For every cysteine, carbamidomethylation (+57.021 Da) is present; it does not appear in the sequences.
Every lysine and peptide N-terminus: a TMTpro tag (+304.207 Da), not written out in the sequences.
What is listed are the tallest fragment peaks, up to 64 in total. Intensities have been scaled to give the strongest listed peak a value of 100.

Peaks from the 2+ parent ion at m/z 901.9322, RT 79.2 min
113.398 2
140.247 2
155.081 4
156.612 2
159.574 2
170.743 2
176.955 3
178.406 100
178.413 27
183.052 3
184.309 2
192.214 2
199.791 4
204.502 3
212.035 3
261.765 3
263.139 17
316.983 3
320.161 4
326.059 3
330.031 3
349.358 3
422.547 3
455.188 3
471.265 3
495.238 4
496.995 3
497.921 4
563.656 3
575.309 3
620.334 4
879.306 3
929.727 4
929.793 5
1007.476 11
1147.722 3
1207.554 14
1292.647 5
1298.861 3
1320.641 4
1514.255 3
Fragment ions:
y2 263.139
y3 320.161
b2 620.334
b6 1007.476
b8 1207.554
b9 1320.641
a9 1292.647
Peptide call: WENTGDAELYGPF
ID confidence: confident, 99%
Other possibilities: nothing close
Molecular formula: C77[13C]7H116N16[15N]2O26
Precursor mass error: +0.8 ppm
Share of listed intensity explained: 20%
Backbone bonds with an ion: 6 of 12
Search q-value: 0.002
Protein: CD2 antigen cytoplasmic tail-binding protein 2 (CD2BP2, O95400)
Location: 287-299
Protein's organism: Homo sapiens
Neutral mass: 1801.850 Da

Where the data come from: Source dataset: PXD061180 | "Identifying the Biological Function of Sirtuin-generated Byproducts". Organism: Homo sapiens. Recorded for this sample: strain: HCT116; material: cell lysate; extract: soluble fraction after 48-58 °C heat gradient; multiplexed treatments: water control, O-acetyl-ADP-ribose, ADP-ribose, nicotinamide, NAD, AMP (1 mM each). Digested with trypsin. Fragmentation by HCD; spectra measured on Orbitrap Fusion Lumos.